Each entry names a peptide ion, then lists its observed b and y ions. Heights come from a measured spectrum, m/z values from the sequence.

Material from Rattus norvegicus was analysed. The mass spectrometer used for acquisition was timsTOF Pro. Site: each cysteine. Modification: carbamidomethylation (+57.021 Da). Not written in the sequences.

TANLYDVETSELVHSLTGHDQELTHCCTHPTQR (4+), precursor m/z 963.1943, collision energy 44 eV
* 287.135 953 [b3]
* 400.219 816 [b4]
* 501.278 321 [y4]
* 563.282 614 [b5]
* 678.309 999 [b6]
* 739.385 605 [y6]
* 777.378 614 [b7]
* 906.420 174 [b8]
* 1139.508 458 [y19²⁺]
* 1208.037 266 [y20²⁺]
* 1277.109 513 [b23²⁺]
* 1314.114 348 [y22²⁺]

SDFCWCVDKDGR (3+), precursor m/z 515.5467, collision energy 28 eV
* 425.198 999 [y7²⁺]
* 475.262 536 [y4]
* 518.237 687 [y8²⁺]
* 590.289 96 [y5]
* 598.253 871 [y9²⁺]
* 671.787 815 [y10²⁺]
* 689.358 336 [y6]
* 729.300 879 [y11²⁺]
* 849.388 248 [y7]
* 1035.468 352 [y8]

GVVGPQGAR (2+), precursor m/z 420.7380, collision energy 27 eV
* 256.166 5 [b3]
* 303.178 76 [y3]
* 431.236 172 [y4]
* 528.289 379 [y5]
* 585.310 999 [y6]
* 595.320 36 [b7]
* 666.357 25 [b8]
* 684.379 529 [y7]
* 783.447 17 [y8]

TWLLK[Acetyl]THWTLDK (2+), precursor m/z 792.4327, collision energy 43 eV
* 262.140 314 [y2]
* 288.134 888 [b2]
* 375.224 398 [y3]
* 401.218 888 [b3]
* 476.271 509 [y4]
* 514.302 953 [b4]
* 662.351 629 [y5]
* 684.408 564 [b5]
* 785.456 102 [b6]
* 799.410 684 [y6]
* 900.457 574 [y7]
* 922.515 240 [b7]
* 1070.563 555 [y8]
* 1108.594 694 [b8]
* 1183.647 240 [y9]
* 1209.641 592 [b9]
* 1296.731 999 [y10]
* 1322.726 444 [b10]
* 1437.753 592 [b11]

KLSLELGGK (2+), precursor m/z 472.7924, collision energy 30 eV
* 204.134 38 [y2]
* 242.186 56 [b2]
* 261.156 111 [y3]
* 329.218 28 [b3]
* 374.240 301 [y4]
* 442.302 25 [b4]
* 503.282 186 [y5]
* 571.345 87 [b5]
* 616.366 117 [y6]
* 684.429 63 [b6]
* 703.398 999 [y7]
* 741.451 46 [b7]
* 798.472 114 [b8]
* 816.483 721 [y8]

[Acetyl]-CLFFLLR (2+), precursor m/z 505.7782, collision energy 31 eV
* 288.203 646 [y2]
* 316.133 491 [b2]
* 401.287 560 [y3]
* 548.355 999 [y4]
* 610.269 448 [b4]
* 695.424 577 [y5]

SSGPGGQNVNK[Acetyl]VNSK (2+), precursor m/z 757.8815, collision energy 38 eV
* 234.145 619 [y2]
* 348.188 670 [y3]
* 386.167 638 [b5]
* 443.188 554 [b6]
* 447.256 870 [y4]
* 571.247 432 [b7]
* 617.362 644 [y5]
* 685.290 702 [b8]
* 731.405 999 [y6]
* 784.358 554 [b9]
* 830.473 464 [y7]
* 898.401 496 [b10]
* 944.516 909 [y8]
* 1068.507 393 [b11]
* 1072.575 200 [y9]
* 1129.596 380 [y10]
* 1167.575 239 [b12]
* 1186.617 206 [y11]
* 1281.618 64 [b13]
* 1283.670 168 [y12]
* 1340.692 161 [y13]

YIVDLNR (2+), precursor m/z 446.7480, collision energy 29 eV
* 277.155 309 [b2]
* 376.223 460 [b3]
* 402.246 847 [y3]
* 517.273 774 [y4]
* 616.341 826 [y5]
* 729.425 999 [y6]

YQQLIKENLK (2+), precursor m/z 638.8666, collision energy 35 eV
* 292.129 464 [b2]
* 374.240 653 [y3]
* 420.188 464 [b3]
* 503.282 700 [y4]
* 533.272 999 [b4]
* 631.377 79 [y5]
* 646.356 71 [b5]
* 744.461 417 [y6]
* 857.545 354 [y7]
* 903.493 440 [b7]
* 985.604 464 [y8]
* 1017.536 236 [b8]
* 1113.663 417 [y9]
* 1130.620 425 [b9]

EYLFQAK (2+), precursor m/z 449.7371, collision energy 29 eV
* 293.113 881 [b2]
* 346.208 999 [y3]
* 493.277 509 [y4]
* 606.361 656 [y5]
* 769.424 627 [y6]

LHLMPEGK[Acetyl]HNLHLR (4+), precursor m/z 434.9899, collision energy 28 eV
* 251.150 898 [b2]
* 288.203 179 [y2]
* 326.698 510 [y5²⁺]
* 364.234 940 [b3]
* 395.228 948 [y6²⁺]
* 425.262 457 [y3]
* 480.280 187 [y7²⁺]
* 495.275 374 [b4]
* 508.791 579 [y8²⁺]
* 538.346 590 [y4]
* 573.312 553 [y9²⁺]
* 592.328 318 [b5]
* 621.839 695 [y10²⁺]
* 652.389 999 [y5]
* 687.359 224 [y11²⁺]
* 721.370 198 [b6]
* 789.448 403 [y6]
* 812.430 115 [y13²⁺]
* 959.553 128 [y7]
* 1016.575 203 [y8]
* 1145.617 142 [y9]
* 1242.670 110 [y10]

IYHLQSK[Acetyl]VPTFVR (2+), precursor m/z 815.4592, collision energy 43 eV
* 414.214 999 [b3]
* 421.256 601 [y3]
* 522.303 440 [y4]
* 527.298 566 [b4]
* 619.356 943 [y5]
* 655.356 545 [b5]
* 718.425 454 [y6]
* 742.388 440 [b6]
* 888.530 482 [y7]
* 912.494 63 [b7]
* 975.562 468 [y8]
* 1011.562 699 [b8]
* 1103.621 559 [y9]
* 1216.705 140 [y10]
* 1353.764 168 [y11]

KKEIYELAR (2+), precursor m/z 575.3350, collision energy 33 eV
* 257.197 242 [b2]
* 359.240 232 [y3]
* 386.240 339 [b3]
* 488.283 229 [y4]
* 499.324 242 [b4]
* 651.346 598 [y5]
* 662.387 202 [b5]
* 764.430 491 [y6]
* 791.430 136 [b6]
* 893.473 999 [y7]
* 904.514 30 [b7]
* 1021.568 216 [y8]

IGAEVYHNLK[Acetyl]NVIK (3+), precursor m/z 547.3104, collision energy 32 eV
* 260.197 224 [y2]
* 359.265 167 [y3]
* 442.717 119 [b8²⁺]
* 470.261 197 [b5]
* 473.308 160 [y4]
* 504.303 213 [y8²⁺]
* 584.311 122 [b10²⁺]
* 585.835 442 [y9²⁺]
* 635.369 126 [y10²⁺]
* 643.414 108 [y5]
* 699.891 190 [y11²⁺]
* 735.409 256 [y12²⁺]
* 756.498 114 [y6]
* 763.920 999 [y13²⁺]
* 870.541 303 [y7]
* 884.426 117 [b8]
* 997.510 80 [b9]
* 1007.600 250 [y8]
* 1170.663 23 [y9]
* 1269.731 75 [y10]
* 1380.727 105 [b12]